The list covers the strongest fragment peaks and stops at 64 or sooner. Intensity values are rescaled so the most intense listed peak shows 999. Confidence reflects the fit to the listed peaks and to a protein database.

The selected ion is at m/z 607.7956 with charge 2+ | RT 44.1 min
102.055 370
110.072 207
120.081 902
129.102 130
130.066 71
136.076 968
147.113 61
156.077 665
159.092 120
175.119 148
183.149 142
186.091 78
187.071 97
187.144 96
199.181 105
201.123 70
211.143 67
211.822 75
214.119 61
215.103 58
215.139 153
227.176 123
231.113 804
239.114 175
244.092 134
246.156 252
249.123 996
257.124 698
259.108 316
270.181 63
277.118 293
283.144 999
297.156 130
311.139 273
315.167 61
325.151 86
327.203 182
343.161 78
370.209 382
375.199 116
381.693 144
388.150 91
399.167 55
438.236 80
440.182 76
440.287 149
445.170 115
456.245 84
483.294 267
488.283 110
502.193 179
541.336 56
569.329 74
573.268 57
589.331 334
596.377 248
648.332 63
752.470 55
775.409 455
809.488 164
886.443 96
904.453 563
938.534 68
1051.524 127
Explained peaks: 175.119 = y1; 246.156 = y2; 375.199 = y3; 488.283 = y4; 589.331 = y5; 775.409 = y6; 904.453 = y7; 1051.524 = y8; 311.139 = b2; 440.182 = b3; 886.443 = y7-H2O; 283.144 = a2; 102.055 = Imm-E; 120.081 = Imm-F; 136.076 = Imm-Y; 159.092 = Imm-W
Likeliest peptide: YFEWTIEAR (confidence 0.99)
Modified residues: none
Elemental formula: C58H79N13O16
Calculated monoisotopic mass: 1213.5768 Da
Explained intensity: 41%
From protein: V-type proton ATPase catalytic subunit A (VMA1, P17255)
Residues: 437-445
Taxon: Saccharomyces cerevisiae
Neutral mass: 1213.577 Da
Order taken from the database: none

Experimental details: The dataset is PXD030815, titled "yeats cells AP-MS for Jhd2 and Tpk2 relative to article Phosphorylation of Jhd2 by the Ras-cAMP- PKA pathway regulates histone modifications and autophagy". The specimen is from Saccharomyces cerevisiae. Sample details: material: affinity-purified protein complexes from cell lysate; medium: YPD rich medium; time: grown to OD600 1.0; extract: anti-FLAG or IgG bead affinity purification, on-bead trypsin digest. Proteins were digested with trypsin. Peptides were fragmented with HCD and the spectra were recorded on Q Exactive HF.